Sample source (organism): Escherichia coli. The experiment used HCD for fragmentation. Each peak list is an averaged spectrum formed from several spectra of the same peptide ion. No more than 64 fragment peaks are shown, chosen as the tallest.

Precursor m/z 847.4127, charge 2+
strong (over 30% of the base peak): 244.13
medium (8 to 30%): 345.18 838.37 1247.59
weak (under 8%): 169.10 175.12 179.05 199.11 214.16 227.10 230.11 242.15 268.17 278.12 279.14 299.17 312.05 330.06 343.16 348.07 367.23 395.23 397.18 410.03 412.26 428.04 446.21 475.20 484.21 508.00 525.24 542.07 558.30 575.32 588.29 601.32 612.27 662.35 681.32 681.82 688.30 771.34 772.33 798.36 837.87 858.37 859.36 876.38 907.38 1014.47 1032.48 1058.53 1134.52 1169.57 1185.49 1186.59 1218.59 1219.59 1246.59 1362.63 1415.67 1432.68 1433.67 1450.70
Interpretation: QIGIYSPNGQQYTPQ (confidence 99%)
Modified residues: none
Formula: C75H112N20O25
Theoretical neutral mass: 1692.8107 Da
Matched intensity: 55%
Bond coverage: 9 of 14
Source protein: Pyruvate dehydrogenase E1 component (aceE, P0AFG8)
Location: 535-549
Ions assigned:
- y2, 244.13
- y3, 345.18
- y2-NH3, 227.10
- b13, 1450.70
- b13-NH3, 1433.67
- b13-H2O, 1432.68
- b4-NH3, 395.23
- int PNGQQ, 525.24
- int PNGQ, 397.18
- a2, 214.16
- b3, 299.17
- int PNGQQY, 688.30
- b11, 1186.59
- b4, 412.26
- b2, 242.15
- b10, 1058.53
- y9, 1032.48
- int TP, 199.11
- b11-NH3, 1169.57
- b5, 575.32
- y9-H2O, 1014.47
- b6, 662.35
- b5-NH3, 558.30